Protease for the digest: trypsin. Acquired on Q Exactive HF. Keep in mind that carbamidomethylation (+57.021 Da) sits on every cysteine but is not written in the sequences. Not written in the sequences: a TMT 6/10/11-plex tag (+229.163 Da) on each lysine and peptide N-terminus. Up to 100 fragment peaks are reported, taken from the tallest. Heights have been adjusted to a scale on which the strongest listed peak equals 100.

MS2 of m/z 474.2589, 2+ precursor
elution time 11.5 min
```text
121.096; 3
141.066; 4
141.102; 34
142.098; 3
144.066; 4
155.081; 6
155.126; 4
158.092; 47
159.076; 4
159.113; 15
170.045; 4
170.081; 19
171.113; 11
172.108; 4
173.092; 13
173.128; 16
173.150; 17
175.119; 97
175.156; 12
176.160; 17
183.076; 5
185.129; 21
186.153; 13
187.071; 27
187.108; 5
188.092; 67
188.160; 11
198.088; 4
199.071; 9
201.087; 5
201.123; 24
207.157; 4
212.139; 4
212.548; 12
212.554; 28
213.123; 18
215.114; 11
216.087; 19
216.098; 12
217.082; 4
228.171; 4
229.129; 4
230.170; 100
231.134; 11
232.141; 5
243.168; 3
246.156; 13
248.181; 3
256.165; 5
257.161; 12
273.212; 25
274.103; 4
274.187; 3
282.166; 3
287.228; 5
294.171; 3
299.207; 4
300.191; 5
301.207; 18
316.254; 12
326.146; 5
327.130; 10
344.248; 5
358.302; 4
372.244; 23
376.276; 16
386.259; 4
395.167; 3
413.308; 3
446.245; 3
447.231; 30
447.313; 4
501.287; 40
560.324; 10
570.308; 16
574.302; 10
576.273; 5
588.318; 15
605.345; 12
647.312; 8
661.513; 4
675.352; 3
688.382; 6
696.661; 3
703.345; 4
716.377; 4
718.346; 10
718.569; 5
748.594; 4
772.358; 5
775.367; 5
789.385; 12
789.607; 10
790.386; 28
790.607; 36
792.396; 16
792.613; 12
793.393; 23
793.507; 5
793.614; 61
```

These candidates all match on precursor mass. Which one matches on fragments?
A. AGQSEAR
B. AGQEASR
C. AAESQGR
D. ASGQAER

C (AAESQGR). b and y ions matched in the spectrum: 4 for A, 3 for B, 10 for C and 3 for D.

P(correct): 0.99
Interpreted peaks:
175.12 y1
232.14 y2
447.23 y4
576.27 y5
647.31 y6
301.21 b1
372.24 b2
501.29 b3
588.32 b4
716.38 b5
158.09 y1-17
215.11 y2-17
570.31 b4-18
273.21 a1
344.25 a2
560.32 a4
688.38 a5
230.17 tag ion